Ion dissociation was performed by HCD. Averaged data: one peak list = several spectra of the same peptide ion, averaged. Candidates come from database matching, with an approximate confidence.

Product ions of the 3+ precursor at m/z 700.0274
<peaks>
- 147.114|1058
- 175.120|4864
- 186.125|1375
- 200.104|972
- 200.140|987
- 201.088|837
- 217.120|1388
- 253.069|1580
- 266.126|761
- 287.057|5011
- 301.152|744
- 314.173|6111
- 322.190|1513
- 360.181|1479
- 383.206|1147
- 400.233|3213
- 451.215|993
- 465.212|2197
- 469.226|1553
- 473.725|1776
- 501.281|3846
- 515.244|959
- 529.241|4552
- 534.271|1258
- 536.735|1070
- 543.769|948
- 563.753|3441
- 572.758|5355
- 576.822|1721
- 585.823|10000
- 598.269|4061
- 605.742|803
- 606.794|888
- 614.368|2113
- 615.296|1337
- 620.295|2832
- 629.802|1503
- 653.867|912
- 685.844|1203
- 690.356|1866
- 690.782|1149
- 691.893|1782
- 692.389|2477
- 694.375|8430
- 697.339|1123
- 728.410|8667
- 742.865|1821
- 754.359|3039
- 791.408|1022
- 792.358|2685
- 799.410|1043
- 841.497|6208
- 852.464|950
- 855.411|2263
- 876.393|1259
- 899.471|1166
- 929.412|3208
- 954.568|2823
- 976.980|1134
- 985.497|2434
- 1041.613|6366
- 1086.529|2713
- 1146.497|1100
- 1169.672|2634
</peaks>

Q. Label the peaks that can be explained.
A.
- y1 +R, 175.12
- y3 +PQ, 400.23
- y4 +T, 501.28
- y5 +I, 614.37
- y6 +N, 728.41
- y7 +I, 841.50
- y9 +SL, 1041.61
- y10 +Q, 1169.67
- y11 2+ +H, 653.87
- y16 2+, 899.47
- y18 2+ +GD, 985.50
- b2 +KG, 186.13
- b3 +D, 301.15
- b8, 792.36
- b9 +H, 929.41
- b9 2+, 465.21
- b10 2+ +Q, 529.24
- b11 2+ +S, 572.76
- b13 2+ +LI, 685.84
- b14 2+ +N, 742.87
- b15 2+ +I, 799.41
- y3-NH3, 383.21
- y10-NH3 2+, 576.82
- y18-NH3 2+, 976.98
- b11-H2O 2+, 563.75
- b12-H2O 2+, 620.30
- AE internal, 201.09
- HQ internal, 266.13

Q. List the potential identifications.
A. KGDAAEGYHQSLINITPQR
P(correct): 99%

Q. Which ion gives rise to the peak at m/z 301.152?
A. It is b3 at m/z 301.152: the first 3 residues (KGD), charge 1+.

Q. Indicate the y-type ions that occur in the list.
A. y1, y3, y4, y5, y6, y7, y9, y10, y11, y16 and y18.

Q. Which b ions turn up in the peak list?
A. b2, b3, b8, b9, b10, b11, b13, b14 and b15.